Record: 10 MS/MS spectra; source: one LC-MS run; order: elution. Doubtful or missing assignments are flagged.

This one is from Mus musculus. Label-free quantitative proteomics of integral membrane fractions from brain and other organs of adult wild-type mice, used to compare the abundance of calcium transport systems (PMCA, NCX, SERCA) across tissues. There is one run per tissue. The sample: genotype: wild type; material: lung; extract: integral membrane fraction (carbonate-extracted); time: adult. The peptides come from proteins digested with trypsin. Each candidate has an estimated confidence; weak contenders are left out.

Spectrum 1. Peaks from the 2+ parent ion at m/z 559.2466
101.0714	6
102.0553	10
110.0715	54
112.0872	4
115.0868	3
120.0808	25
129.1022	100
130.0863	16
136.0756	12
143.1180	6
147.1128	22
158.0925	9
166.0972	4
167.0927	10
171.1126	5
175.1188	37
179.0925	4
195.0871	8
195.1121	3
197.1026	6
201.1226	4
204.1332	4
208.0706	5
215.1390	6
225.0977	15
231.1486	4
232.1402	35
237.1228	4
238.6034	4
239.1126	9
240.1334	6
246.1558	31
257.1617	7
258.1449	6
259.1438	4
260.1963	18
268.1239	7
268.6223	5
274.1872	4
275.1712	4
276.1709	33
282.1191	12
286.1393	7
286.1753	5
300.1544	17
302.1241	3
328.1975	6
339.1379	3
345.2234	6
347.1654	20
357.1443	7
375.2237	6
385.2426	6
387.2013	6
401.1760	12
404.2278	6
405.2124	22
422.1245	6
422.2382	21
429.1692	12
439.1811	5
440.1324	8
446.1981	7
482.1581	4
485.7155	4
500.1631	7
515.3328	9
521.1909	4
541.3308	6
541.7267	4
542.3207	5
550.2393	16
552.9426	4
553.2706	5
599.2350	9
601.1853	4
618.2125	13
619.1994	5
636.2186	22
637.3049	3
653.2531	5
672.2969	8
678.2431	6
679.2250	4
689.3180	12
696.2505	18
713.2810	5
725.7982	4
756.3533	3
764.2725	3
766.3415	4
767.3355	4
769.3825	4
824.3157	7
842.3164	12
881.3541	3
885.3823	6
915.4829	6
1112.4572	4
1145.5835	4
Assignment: FKENVEDGR and an aluminium ion in place of three protons (+23.958 Da), position not fixed by the fragments (90%)
Neutral mass: 1116.479 Da
Annotated peaks:
175.1188  y1
232.1402  y2
276.1709  b2
120.0808  imm F
405.2124  b3
347.1654  y3
696.2505  y6-17
550.2393  parent-18^2
842.3164  y7
102.0553  imm E
599.2350  y5
158.0925  y1-17
500.1631  y4
357.1443  y6^2
824.3157  y7-18
387.2013  b3-18
713.2810  y6
482.1581  y4-18
112.0872  imm R-17
259.1438  b2-17
485.7155  y8^2

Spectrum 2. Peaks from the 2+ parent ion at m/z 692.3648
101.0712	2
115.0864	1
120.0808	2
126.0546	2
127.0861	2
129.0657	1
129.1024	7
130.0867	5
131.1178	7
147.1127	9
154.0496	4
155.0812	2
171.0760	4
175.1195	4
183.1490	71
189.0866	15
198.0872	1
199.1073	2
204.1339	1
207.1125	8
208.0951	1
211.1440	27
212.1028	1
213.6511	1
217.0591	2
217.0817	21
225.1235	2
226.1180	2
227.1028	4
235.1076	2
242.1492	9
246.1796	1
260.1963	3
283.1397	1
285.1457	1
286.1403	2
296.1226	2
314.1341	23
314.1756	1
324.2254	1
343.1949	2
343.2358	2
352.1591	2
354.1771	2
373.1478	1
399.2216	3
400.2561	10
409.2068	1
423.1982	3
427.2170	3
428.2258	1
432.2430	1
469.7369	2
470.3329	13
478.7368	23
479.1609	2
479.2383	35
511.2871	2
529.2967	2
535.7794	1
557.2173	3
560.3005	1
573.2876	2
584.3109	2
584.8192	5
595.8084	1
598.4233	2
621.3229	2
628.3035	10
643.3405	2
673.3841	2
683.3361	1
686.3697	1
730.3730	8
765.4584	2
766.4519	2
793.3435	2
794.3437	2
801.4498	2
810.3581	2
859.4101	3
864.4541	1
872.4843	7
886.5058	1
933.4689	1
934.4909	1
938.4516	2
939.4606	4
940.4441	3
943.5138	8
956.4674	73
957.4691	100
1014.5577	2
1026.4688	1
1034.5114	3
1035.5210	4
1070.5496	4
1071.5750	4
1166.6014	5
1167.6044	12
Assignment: ASGPGAAAQIQE[+57.0215]VK (40%)
Neutral mass: 1382.715 Da
Annotated peaks:
147.1127  y1
943.5138  y8
129.1024  y1-18
872.4843  y7
584.8192  y11^2
130.0867  y1-17
1071.5750  y10
423.1982  b6-18
673.3841  y5
801.4498  y6
352.1591  b5-18
1014.5577  y9
101.0712  imm Q
560.3005  y4
432.2430  y3
198.0872  b3-18
428.2258  y7-17^2
246.1796  y2

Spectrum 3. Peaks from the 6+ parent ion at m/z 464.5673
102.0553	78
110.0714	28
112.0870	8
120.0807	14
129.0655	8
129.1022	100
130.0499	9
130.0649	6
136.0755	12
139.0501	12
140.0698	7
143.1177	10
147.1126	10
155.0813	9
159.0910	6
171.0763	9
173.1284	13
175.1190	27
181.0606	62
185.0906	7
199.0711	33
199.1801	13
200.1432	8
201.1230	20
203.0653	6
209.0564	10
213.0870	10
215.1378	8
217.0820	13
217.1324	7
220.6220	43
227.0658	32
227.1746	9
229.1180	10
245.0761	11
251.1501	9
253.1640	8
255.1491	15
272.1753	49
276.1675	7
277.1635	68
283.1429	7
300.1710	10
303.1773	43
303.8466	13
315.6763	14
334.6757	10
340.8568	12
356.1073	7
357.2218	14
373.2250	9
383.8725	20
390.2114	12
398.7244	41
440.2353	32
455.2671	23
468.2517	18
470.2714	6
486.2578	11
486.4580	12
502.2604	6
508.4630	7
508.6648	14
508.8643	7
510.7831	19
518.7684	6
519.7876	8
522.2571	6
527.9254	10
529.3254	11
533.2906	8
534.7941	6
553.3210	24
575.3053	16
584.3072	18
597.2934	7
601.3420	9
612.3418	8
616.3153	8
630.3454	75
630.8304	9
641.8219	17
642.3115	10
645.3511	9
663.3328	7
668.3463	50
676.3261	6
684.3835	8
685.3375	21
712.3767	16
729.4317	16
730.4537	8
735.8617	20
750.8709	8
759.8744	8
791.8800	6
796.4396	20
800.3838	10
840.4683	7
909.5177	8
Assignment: ED[-18.0106]ESIRPFKVETSDEEIKDLHQR (30%); or EDES[-18.0106]IRPFKVETSDEEIKDLHQR (20%); or EDE[-18.0106]SIRPFKVETSDEEIKDLHQR (15%); or E[-18.0106]DESIRPFKVETSDEEIKDLHQR (10%)
Too few site-determining ions to place the modification firmly.
Neutral mass: 2781.360 Da
Annotated peaks, taking the likeliest candidate:
102.0553  a1
277.1635  y4^2
668.3463  y5
303.1773  y2
220.6220  y3^2
398.7244  y6^2
199.0711  a2
227.0658  b2
440.2353  y3
110.0714  imm H
175.1190  y1
553.3210  y4
455.2671  y7^2
685.3375  y11^2
796.4396  y6
201.1230  int. SI
735.8617  y12^2
510.7831  y8-18^2
584.3072  y9^2
641.8219  y10^2
575.3053  y9-18^2
120.0807  imm F
357.2218  int. SIR
217.0820  int. ES
173.1284  int. SI-28
303.8466  y7^3
390.2114  y6-17^2
486.2578  int. EIKD
529.3254  int. RPFK
245.0761  int. DE
800.3838  y13^2
229.1180  int. VE
209.0564  b2-18
334.6757  y5^2
373.2250  int. PFK
251.1501  int. LH
519.7876  y8^2
750.8709  b13^2
909.5177  y7
112.0870  imm R-17
356.1073  b3
676.3261  y11-18^2
203.0653  int. SD

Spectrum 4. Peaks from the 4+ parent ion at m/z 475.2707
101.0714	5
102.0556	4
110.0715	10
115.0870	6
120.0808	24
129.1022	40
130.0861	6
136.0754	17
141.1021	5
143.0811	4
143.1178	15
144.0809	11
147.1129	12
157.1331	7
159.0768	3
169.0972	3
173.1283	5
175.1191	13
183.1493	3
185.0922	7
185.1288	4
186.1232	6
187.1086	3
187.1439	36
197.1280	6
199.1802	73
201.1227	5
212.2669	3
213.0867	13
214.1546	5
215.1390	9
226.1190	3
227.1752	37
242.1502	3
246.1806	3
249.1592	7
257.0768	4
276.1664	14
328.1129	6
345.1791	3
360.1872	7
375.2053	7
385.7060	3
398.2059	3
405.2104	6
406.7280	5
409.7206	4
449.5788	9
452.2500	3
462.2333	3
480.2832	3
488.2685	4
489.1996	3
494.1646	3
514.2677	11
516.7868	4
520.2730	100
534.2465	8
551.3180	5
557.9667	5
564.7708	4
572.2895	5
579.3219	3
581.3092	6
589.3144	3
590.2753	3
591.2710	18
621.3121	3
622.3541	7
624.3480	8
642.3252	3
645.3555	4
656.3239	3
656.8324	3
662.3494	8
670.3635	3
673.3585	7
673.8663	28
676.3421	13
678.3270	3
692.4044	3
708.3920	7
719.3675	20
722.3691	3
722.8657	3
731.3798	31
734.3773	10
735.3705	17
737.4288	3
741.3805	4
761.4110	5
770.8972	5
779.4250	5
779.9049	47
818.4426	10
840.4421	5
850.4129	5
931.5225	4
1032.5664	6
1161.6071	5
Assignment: LLIPDGKETLVKE[+57.0215]ETR (35%); or LLIPDGKETLVK[+57.0215]EETR (25%); or LLIPDGKETLVKEE[+57.0215]TR (15%)
Too few site-determining ions to place the modification firmly.
Neutral mass: 1897.054 Da
Annotated peaks, taking the likeliest candidate:
520.2730  y13^3
199.1802  a2
779.9049  y13^2
227.1752  b2
187.1439  int. TL-28
731.3798  y12^2
673.8663  y11^2
719.3675  y5
591.2710  y4
276.1664  y2
213.0867  int. PD
175.1191  y1
818.4426  y6
215.1390  int. TL
449.5788  y11^3
360.1872  y5^2
185.0922  int. PD-28
581.3092  y9^2
1032.5664  y8
405.2104  y3
197.1280  int. TL-18
186.1232  int. GK
557.9667  y14^3
1161.6071  y9
770.8972  y13-18^2
409.7206  y6^2
931.5225  y7
645.3555  y10^2
102.0556  imm E
516.7868  y8^2
398.2059  int. PDGK
722.8657  y12-17^2
722.3691  y12-18^2

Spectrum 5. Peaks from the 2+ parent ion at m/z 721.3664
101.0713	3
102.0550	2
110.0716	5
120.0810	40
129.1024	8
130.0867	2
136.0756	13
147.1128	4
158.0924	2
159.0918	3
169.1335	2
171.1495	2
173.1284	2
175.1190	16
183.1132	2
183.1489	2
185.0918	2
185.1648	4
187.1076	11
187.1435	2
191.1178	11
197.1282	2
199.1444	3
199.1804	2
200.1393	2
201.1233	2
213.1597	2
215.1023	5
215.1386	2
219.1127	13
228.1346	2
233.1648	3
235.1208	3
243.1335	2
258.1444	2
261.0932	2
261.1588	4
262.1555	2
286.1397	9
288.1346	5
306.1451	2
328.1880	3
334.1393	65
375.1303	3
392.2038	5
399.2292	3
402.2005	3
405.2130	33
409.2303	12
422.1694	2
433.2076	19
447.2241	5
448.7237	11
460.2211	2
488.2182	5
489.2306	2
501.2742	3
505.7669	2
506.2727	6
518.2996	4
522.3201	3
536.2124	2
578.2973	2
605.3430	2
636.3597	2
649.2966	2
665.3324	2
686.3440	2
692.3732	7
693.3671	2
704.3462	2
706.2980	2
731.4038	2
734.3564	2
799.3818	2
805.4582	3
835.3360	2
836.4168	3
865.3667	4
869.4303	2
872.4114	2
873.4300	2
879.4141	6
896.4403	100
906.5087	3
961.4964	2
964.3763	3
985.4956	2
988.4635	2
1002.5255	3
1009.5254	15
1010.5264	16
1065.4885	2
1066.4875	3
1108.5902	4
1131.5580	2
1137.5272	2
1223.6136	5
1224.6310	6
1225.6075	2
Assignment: FADVIPM[+31.9898]NLPHR (90%)
Precursor error: -0.1 ppm | Matched intensity: 70% | Neutral mass: 1440.718 Da
Annotated peaks:
896.4403  y7
334.1393  b3
120.0810  imm F
405.2130  a4
433.2076  b4
175.1190  y1
1010.5264  y8+i
1009.5254  y8
219.1127  b2
409.2303  y3
191.1178  a2
187.1076  int. DV-28
448.7237  y7^2
286.1397  int. ADV
879.4141  y7-17
110.0716  imm H
1223.6136  y10
215.1023  int. DV
392.2038  y3-17
488.2182  int. IPM[+31.9898]N
185.1648  int. VI-28
1108.5902  y9
375.1303  int. PM[+31.9898]N
328.1880  int. DVI
235.1208  int. PH
799.3818  y6
636.3597  y5
306.1451  a3
213.1597  int. VI
158.0924  y1-17
228.1346  int. NL
200.1393  int. NL-28

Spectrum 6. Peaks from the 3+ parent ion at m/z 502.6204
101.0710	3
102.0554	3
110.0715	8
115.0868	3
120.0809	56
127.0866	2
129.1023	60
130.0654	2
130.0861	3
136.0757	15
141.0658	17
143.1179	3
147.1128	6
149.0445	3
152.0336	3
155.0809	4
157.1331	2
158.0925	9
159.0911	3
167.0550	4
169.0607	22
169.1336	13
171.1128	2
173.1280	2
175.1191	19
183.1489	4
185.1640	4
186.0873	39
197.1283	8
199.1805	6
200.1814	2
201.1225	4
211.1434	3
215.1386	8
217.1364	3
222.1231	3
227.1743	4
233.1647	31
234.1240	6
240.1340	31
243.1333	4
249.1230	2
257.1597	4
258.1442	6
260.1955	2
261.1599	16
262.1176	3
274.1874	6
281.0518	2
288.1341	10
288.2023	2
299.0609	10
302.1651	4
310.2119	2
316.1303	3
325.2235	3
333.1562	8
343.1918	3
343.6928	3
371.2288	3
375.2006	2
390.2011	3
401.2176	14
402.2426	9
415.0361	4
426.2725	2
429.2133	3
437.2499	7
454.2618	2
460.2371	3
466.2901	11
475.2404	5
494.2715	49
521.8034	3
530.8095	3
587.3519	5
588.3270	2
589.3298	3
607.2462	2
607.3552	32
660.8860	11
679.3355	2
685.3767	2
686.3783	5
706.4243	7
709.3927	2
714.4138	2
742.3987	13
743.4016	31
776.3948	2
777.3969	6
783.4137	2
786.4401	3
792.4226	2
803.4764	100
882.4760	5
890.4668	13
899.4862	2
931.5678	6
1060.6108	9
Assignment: unassigned
Neutral mass: 1504.839 Da

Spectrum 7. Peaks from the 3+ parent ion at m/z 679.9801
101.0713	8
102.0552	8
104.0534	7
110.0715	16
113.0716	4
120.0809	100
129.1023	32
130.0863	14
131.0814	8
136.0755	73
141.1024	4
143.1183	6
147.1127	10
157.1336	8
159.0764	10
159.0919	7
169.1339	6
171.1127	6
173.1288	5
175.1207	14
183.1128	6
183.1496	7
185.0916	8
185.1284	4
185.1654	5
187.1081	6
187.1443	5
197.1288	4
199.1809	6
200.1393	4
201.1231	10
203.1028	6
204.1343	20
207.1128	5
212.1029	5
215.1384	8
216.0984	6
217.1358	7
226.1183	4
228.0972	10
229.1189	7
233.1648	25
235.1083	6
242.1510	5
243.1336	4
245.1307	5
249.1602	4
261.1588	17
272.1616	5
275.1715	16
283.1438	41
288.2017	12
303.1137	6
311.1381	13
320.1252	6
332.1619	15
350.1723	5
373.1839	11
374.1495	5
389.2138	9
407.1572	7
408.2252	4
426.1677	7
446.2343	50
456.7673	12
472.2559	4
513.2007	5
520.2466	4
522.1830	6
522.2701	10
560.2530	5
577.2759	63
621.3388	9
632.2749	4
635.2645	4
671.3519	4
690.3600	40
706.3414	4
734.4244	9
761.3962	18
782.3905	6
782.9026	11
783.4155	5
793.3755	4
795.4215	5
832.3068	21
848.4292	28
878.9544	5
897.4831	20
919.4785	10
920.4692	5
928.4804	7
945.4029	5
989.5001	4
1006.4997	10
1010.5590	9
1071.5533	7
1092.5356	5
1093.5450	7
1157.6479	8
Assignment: unassigned
Neutral mass: 2036.918 Da

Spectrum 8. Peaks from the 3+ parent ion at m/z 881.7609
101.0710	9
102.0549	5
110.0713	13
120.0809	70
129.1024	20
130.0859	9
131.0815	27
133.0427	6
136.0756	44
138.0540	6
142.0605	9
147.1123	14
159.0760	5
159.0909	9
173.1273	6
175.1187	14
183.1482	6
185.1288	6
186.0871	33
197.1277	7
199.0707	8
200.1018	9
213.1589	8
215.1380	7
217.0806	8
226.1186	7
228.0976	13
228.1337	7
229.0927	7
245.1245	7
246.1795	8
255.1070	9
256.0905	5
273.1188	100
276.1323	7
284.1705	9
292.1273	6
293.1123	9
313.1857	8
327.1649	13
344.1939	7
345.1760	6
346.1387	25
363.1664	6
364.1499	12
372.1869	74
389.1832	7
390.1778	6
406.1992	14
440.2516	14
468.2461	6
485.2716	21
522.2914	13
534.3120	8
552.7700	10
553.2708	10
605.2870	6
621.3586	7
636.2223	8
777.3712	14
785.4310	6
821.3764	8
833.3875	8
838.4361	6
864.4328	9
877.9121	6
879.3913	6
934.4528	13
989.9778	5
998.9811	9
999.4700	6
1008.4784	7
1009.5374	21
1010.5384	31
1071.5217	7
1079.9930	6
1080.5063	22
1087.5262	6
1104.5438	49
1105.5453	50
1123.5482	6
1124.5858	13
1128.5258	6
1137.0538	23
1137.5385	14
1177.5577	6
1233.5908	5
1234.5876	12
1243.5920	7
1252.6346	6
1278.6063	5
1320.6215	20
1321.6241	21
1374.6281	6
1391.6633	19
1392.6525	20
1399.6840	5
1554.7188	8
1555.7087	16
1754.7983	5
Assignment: [+57.0215]-TNVLYELAQYASEPSEQEHLHK (85%)
Precursor error: -0.1 ppm | Matched intensity: 56% | Neutral mass: 2642.261 Da
Annotated peaks:
273.1188  b2
372.1869  b3
1105.5453  y9+i
1104.5438  y9
136.0756  imm Y
131.0815  a1
485.2716  b4
1321.6241  y11+i
1392.6525  b12-18
129.1024  y1-18
1320.6215  y11
1391.6633  y12
406.1992  int. LYE
777.3712  b6
147.1123  y1
110.0713  imm H
1234.5876  b10-18
553.2708  y9^2+i
552.7700  y9^2
130.0859  y1-17
200.1018  int. AQ
293.1123  int. YE
101.0710  imm Q
284.1705  y2
255.1070  b2-18
833.3875  y14-17^2
313.1857  int. LAQ
534.3120  y4
199.0707  int. SE-18
217.0806  int. SE
1554.7188  y13
213.1589  int. VL
344.1939  a3
245.1245  a2
292.1273  int. QY
1079.9930  y18^2
468.2461  b4-17
185.1288  int. LA
1087.5262  y9-17
1177.5577  y20-17^2
363.1664  int. AQY
1252.6346  b10
1374.6281  y12-17
1233.5908  y10
159.0760  b1
256.0905  b2-17
102.0549  imm E

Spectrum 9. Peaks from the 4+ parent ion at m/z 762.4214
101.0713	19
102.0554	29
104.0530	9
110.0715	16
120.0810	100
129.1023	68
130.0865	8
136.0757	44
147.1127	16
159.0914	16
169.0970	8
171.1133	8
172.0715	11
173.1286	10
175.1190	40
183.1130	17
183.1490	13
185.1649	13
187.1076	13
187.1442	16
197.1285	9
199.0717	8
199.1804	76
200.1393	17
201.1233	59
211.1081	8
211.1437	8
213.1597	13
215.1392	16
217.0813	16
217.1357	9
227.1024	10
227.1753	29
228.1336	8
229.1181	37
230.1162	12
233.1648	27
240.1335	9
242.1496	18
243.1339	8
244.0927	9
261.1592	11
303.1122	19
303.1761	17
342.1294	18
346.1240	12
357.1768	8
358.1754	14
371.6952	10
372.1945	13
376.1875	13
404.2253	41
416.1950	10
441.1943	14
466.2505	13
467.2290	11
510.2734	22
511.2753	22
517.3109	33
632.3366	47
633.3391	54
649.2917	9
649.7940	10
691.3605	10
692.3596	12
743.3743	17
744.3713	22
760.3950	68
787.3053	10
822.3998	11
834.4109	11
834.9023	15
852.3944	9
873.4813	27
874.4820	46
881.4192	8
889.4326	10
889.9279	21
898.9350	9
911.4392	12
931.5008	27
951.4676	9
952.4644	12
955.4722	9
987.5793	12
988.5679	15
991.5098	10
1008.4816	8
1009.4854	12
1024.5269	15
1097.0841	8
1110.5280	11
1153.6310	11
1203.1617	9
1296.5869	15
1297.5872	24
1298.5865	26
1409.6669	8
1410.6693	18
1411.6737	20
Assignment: LLGNMIVIVLGH[+57.0215]HLGKDFTPAAQAAFQK (15%); or LLGNMIVIVLGHH[+57.0215]LGKDFTPAAQAAFQK (15%); or LLGNMIVIVLGHHLGK[+57.0215]DFTPAAQAAFQK (10%)
Too few site-determining ions to place the modification firmly.
Neutral mass: 3045.656 Da
Annotated peaks, taking the likeliest candidate:
120.0810  imm F
199.1804  a2
129.1023  y1-18
227.1753  b2
931.5008  y9
511.2753  b5-18
101.0713  imm Q
110.0715  imm H
147.1127  y1
466.2505  y9^2
1153.6310  y21^2
1203.1617  y22^2
104.0530  imm M
130.0865  y1-17
1097.0841  y20^2

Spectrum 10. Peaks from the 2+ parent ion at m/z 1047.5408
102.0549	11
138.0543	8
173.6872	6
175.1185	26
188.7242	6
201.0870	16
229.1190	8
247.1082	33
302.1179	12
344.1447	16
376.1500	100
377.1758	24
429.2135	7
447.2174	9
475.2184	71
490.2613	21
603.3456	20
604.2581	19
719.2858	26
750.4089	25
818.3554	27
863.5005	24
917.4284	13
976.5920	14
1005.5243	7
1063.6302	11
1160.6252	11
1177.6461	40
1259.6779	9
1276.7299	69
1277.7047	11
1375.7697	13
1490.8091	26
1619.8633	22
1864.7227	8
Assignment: [+27.9949]-FAEVEDVVNSILFLLSDR (90%)
Precursor error: -0.5 ppm | Matched intensity: 90% | Neutral mass: 2093.067 Da
Annotated peaks:
376.1500  b3
475.2184  b4
1276.7299  y11
1177.6461  y10
247.1082  b2
818.3554  b7
1490.8091  y13
175.1185  y1
719.2858  b6
750.4089  y6
377.1758  y3
863.5005  y7
1619.8633  y14
490.2613  y4
603.3456  y5
604.2581  b5
201.0870  int. AE
344.1447  int. VED
976.5920  y8
1375.7697  y12
917.4284  b8
1063.6302  y9
102.0549  imm E
1160.6252  y10-17
1259.6779  y11-17
229.1190  int. EV